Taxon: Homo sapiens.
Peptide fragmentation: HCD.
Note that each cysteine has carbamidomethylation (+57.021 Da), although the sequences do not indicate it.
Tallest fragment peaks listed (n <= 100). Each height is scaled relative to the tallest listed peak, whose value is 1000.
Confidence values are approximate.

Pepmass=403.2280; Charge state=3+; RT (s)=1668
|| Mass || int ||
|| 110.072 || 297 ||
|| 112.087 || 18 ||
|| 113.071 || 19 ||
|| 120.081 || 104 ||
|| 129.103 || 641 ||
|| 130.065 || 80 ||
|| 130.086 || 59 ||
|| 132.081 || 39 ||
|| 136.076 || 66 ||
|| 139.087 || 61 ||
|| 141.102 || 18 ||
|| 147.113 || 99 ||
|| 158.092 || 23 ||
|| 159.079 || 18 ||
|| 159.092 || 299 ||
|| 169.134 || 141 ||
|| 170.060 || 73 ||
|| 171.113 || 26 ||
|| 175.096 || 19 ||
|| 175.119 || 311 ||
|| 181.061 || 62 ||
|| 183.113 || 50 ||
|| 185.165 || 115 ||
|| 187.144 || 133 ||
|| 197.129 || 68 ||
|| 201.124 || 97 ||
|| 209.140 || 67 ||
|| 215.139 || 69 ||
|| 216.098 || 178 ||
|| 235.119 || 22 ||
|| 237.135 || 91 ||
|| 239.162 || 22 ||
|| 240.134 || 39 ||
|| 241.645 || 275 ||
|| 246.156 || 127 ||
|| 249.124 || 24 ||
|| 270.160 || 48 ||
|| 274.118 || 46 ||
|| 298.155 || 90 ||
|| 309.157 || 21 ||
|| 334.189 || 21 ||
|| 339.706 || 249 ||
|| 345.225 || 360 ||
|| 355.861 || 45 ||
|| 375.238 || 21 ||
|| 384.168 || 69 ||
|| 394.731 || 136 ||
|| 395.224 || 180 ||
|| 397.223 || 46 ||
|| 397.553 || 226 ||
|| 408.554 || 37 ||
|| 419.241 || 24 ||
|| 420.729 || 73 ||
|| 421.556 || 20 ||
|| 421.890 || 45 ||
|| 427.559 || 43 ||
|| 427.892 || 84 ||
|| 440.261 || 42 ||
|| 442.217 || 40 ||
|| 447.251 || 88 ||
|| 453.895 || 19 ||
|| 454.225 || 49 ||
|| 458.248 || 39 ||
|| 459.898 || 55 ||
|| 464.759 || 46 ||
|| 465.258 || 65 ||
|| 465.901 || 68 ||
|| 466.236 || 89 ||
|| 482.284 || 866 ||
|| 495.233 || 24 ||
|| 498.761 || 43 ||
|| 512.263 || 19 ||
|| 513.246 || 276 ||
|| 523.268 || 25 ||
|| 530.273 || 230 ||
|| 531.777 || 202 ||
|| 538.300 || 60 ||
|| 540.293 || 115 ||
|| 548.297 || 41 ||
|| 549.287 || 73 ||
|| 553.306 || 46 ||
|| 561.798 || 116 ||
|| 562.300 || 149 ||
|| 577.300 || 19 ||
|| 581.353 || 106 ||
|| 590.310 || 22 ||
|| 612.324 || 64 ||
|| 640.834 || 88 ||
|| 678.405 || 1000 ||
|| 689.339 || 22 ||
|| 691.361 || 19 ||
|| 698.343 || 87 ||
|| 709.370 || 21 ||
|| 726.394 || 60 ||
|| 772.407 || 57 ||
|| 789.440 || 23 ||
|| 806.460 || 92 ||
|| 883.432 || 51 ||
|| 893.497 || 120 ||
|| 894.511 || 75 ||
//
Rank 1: KWSQPVHVAR (confidence 0.99)
Chemical formula: C55H86N18O13 | Share of listed intensity explained: 61% | Protein: Protein 4.2 (EPB42, P16452) | Position in protein: 204-213 | Organism: Homo sapiens | Order not fixed by the main ion series: none
Peaks accounted for: 110.072 is imm H | 112.087 is imm R-NH3 | 158.092 is b2²⁺ | 159.092 is imm W | 169.134 is internal PV-CO | 171.113 is internal VA | 175.119 is y1 | 197.129 is internal PV | 209.140 is internal VH-CO | 216.098 is internal SQ | 237.135 is internal VH | 241.645 is y4²⁺ | 246.156 is y2 | 274.118 is internal WS | 298.155 is b2-NH3 | 334.189 is internal PVH | 339.706 is y6²⁺ | 345.225 is y3 | 395.224 is y7-NH3²⁺ | 397.223 is parent-H2O³⁺ | 397.553 is parent-NH3³⁺ | 447.251 is y8²⁺ | 465.258 is y4-NH3 | 482.284 is y4 | 512.263 is b4-H2O | 513.246 is b4-NH3 | 530.273 is b4 | 531.777 is y9-NH3²⁺ | 540.293 is y9²⁺ | 581.353 is y5 | 678.405 is y6 | 709.370 is b6-NH3 | 726.394 is b6 | 789.440 is y7-NH3 | 806.460 is y7 | 893.497 is y8